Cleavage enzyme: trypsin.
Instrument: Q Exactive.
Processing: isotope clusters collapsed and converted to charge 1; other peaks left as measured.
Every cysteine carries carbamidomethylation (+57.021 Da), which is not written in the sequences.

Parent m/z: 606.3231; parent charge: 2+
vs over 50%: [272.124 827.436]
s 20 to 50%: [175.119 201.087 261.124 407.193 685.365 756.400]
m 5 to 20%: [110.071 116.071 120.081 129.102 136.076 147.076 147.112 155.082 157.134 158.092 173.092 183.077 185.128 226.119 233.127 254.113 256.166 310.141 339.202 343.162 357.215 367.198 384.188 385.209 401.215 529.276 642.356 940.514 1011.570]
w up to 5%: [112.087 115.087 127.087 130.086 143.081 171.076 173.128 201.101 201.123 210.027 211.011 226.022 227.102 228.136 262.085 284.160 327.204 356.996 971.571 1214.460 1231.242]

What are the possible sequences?
EAAIAAGVQPER - very high, 99%

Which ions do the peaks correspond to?
ion	m/z
immonium R-17	112.087
internal AA-28	115.087
internal AA	143.081
internal AI-28	157.134
y1-17	158.092
a2	173.092
y1	175.119
b2-18	183.077
internal AI	185.128
b2	201.087
internal QP	226.119
internal PE	227.102
internal VQ	228.136
b3-18	254.113
internal AAI	256.166
b3	272.124
internal AAIA	327.204
a4	357.215
b4-18	367.198
y3-17	384.188
b4	385.209
y3	401.215
y4	529.276
y6	685.365
y7	756.400
y8	827.436
y9	940.514
y10	1011.570

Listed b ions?
b2, b3 and b4.